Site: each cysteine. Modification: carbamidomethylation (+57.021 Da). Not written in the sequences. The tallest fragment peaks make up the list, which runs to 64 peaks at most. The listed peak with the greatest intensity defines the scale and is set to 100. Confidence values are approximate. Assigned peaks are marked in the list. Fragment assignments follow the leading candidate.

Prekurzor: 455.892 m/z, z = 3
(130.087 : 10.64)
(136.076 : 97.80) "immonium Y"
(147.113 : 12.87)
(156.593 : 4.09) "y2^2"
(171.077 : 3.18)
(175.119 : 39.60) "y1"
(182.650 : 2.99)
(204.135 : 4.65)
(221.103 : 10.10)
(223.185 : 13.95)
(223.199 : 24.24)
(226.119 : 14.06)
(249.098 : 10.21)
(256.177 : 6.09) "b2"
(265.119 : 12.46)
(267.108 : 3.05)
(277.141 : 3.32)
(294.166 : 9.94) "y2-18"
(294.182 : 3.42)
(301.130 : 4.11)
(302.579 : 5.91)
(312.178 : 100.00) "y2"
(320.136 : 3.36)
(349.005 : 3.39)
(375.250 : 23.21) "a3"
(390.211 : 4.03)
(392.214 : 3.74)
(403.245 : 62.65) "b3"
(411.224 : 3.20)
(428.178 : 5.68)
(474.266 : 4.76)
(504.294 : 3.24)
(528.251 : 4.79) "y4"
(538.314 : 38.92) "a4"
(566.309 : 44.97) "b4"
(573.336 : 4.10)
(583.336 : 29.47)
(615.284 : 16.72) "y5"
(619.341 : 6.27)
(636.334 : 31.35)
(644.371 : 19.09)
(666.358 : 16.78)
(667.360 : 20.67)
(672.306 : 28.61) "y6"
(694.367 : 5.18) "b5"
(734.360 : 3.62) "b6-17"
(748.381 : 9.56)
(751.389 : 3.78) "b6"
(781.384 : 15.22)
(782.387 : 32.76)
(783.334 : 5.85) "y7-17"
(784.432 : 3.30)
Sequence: RVFYQGSTDHR
Posterior probability: 99%
Alternative assignments: -
Formula: C59H88N20O18 | Monoisotopic mass: 1364.6585 Da | Share of listed intensity explained: 58% | Backbone bonds with an ion: 8 of 10 | From protein: glutathione-specific gamma-glutamylcyclotransferase (KK1_010613, A0A151TWM3) | Residues: 318-328

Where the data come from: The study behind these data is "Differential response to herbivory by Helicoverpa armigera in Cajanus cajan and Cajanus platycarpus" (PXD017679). The sample is from Cajanus cajan. Sample conditions: material: leaf. The proteins had been digested by trypsin. Data acquired on Q Exactive HF.